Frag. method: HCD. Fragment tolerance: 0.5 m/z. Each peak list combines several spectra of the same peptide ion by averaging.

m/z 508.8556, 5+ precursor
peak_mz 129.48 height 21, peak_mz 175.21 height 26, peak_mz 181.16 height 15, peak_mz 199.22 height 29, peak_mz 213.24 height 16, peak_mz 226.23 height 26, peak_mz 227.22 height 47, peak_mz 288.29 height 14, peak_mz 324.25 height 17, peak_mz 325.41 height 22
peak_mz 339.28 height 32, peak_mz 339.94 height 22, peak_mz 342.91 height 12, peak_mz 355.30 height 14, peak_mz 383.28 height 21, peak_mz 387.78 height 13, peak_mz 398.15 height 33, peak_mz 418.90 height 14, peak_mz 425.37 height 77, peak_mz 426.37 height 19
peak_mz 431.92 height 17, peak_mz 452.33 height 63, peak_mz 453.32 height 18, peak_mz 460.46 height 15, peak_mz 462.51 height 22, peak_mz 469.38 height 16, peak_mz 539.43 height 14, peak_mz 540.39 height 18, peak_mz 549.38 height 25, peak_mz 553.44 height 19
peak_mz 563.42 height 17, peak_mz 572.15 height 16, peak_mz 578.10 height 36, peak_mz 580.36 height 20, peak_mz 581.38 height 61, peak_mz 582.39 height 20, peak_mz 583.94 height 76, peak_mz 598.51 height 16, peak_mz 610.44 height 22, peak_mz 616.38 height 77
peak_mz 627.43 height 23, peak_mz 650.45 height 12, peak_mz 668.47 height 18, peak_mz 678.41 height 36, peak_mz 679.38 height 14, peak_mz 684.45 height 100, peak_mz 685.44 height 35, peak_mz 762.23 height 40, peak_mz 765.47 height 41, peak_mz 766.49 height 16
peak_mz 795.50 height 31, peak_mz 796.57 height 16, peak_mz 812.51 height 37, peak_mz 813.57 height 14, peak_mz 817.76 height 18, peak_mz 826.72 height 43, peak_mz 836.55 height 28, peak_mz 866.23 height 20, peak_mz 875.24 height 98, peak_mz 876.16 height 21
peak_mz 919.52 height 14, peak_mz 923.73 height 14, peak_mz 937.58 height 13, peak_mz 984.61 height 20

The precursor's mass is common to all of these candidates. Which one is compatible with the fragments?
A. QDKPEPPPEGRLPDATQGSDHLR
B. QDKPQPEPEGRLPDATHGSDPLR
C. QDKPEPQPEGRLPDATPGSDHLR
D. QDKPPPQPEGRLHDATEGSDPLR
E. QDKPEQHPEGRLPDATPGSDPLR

A
The matched b and y ions number 20 for A, 8 for B, 16 for C, 8 for D and 8 for E.

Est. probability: 99%
Annotation: 175.21 -> y1 | 213.24 -> y3^2 | 288.29 -> y2 | 342.91 -> y6^2 | 355.30 -> b3-17 | 425.37 -> y3 | 426.37 -> y3+i | 452.33 -> b4-17 | 453.32 -> b4-17+i | 469.38 -> b4 | 540.39 -> y4 | 580.36 -> b5-18 | 581.38 -> b5-17 | 582.39 -> b5-17+i | 583.94 -> y16^3 | 616.38 -> b11^2 or y17^3 | 627.43 -> y5 | 678.41 -> b6-17 | 679.38 -> b6-17+i | 684.45 -> y6 | 685.44 -> y6+i | 762.23 -> y14^2 | 795.50 -> y7-17 | 796.57 -> y7-17+i | 812.51 -> y7 | 813.57 -> y7+i | 826.72 -> y15^2 | 875.24 -> y16^2 | 923.73 -> y17^2 | 984.61 -> y9